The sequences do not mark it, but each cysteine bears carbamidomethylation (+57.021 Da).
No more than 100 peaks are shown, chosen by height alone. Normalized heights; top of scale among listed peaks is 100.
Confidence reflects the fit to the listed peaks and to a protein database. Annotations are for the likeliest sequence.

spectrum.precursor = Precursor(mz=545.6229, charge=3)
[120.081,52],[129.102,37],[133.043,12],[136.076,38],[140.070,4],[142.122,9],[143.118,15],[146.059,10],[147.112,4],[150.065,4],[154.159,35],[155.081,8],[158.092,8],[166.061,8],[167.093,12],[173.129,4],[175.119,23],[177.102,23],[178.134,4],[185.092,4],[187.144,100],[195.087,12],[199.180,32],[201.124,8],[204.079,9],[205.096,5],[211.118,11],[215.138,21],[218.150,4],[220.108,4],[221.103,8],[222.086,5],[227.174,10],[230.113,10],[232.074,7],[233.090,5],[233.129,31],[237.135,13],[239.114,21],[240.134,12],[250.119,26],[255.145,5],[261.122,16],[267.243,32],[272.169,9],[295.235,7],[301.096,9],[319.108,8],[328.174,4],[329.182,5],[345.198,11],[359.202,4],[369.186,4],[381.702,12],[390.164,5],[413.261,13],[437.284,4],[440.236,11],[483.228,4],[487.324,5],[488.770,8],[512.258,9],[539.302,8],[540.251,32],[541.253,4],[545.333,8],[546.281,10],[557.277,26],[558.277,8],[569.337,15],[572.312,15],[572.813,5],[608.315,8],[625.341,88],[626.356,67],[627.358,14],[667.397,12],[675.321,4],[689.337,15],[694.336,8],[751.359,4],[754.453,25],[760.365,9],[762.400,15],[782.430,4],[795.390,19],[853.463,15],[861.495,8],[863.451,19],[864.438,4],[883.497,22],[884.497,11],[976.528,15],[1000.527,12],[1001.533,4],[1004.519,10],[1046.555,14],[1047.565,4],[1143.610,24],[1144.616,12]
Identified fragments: 175.119 -> y1 | 272.169 -> y2 | 359.202 -> y3 | 569.337 -> y5 | 626.356 -> y6 | 754.453 -> y7 | 883.497 -> y8 | 1046.555 -> y9 | 1143.610 -> y10 | 572.312 -> y10++ | 215.138 -> b2 | 329.182 -> b3 | 158.092 -> y1-NH3 | 255.145 -> y2-NH3 | 187.144 -> a2 | 390.164 -> internal PYE | 136.076 -> immonium Y | 572.813 -> y10++ isotope | 627.358 -> y6 isotope | 884.497 -> y8 isotope | 1047.565 -> y9 isotope | 1144.616 -> y10 isotope
First choice: TLNYPYEKGPLSPR 0.99
Mods: none; Intensity explained: 31%; Backbone bonds with an ion: 11 of 13; Stretches of unproven order: T1-L2, P10-L11

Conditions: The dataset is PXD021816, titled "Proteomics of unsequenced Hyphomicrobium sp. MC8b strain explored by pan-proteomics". In terms of species, the sample is from Hyphomicrobium sp. MC8b. Differential label-free shotgun proteomics of the unsequenced dichloromethane-degrading bacterium Hyphomicrobium sp. MC8b grown with dichloromethane or methanol as sole carbon source (five biological replicates each in the study), searched against a pan-proteome database of 13 Hyphomicrobium genomes. The aim was to identify proteins needed for dichloromethane degradation, notably the DcmA dehalogenase. Sample conditions: strain: MC8b; material: cells; medium: mineral minimal medium; time: exponential phase; genome: PRJEB40967. The peptides result from digestion with trypsin. Mass spectrometer used: Q Exactive HF.